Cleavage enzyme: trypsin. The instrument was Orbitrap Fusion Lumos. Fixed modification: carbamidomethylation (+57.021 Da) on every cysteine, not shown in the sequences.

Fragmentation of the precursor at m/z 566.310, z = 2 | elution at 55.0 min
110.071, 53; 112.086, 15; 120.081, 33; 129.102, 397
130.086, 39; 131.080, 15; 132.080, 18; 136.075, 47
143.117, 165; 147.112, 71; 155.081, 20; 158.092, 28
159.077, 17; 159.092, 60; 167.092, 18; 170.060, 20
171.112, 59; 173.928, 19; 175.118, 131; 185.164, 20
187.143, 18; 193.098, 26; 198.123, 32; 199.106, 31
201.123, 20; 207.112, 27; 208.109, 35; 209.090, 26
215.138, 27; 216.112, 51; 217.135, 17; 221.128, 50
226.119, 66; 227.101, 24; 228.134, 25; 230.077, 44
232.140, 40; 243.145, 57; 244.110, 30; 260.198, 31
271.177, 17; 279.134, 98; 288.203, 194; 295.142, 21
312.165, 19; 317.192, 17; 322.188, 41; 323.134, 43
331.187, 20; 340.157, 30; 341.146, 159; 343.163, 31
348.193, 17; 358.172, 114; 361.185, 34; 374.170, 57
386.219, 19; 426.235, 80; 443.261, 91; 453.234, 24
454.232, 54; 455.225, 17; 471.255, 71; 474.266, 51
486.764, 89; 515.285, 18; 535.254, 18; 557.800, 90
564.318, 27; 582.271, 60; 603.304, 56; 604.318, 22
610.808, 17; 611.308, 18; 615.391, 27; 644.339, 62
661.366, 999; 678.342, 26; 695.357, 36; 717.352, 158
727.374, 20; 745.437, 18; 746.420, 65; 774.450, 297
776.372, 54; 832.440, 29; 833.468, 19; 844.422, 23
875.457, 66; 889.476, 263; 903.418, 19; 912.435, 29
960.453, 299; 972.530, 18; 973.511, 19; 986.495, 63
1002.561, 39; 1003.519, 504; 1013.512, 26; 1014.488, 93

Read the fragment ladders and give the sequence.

Precursor (2+) at m/z 566.310: neutral mass 1130.605 Da.

y-ion series, C-terminus onward, starting at 19.018 (water plus a proton):
y1 175.118: +156.100 = R
y2 288.203: +113.085 = L/I
y4 564.318: +276.115 = possibly E + F
y5 661.366: +97.048 = P
y6 774.450: +113.084 = L/I
y7 889.476: +115.026 = D
y8 1003.519: +114.043 = N
Interval from the last y ion to the full peptide (MH+): 128.09 = K

b ladder from the N-terminus, baseline proton = 1.007:
b2 243.145: +242.138 = possibly E + L/I, or K + N
b3 358.172: +115.027 = D
b4 471.255: +113.083 = L/I
b(n) 844.422: +373.167 = residues left unassigned
Spacing between the final b ion and MH+ minus water: 269.18 = possibly L/I + R

Putting the steps together: KNDLP[276.115]LR. This is not a full sequence. L is written for L/I.

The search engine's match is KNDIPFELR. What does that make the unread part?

276.115 Da is FE, whose residues add up to 276.111.
The peptide's calculated mass is 1130.608 Da.

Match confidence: very high, 99%
Annotated peaks:
112.086 → imm R-NH3
120.081 → imm F
158.092 → y(1)-NH3
175.118 → y(1)
226.119 → b(2)-NH3
230.077 → internal ND
243.145 → b(2)
271.177 → y(2)-NH3
288.203 → y(2)
331.187 → y(5)²⁺
340.157 → b(3)-H2O
341.146 → b(3)-NH3
343.163 → internal NDI
358.172 → b(3)
374.170 → internal PFE
443.261 → a(4)
454.232 → b(4)-NH3
471.255 → b(4)
557.800 → p-NH3²⁺
564.318 → y(4)
644.339 → y(5)-NH3
661.366 → y(5)
774.450 → y(6)
844.422 → b(7)
889.476 → y(7)
986.495 → y(8)-NH3
1003.519 → y(8)
Probably mixed in: AVGWNELEGR, 2+, precursor 565.78. Ions: b(2) 171.112, b(3) 228.134, y(2) 232.140, y(3) 361.185, y(4) 474.266, y(6) 717.352, y(8) 960.453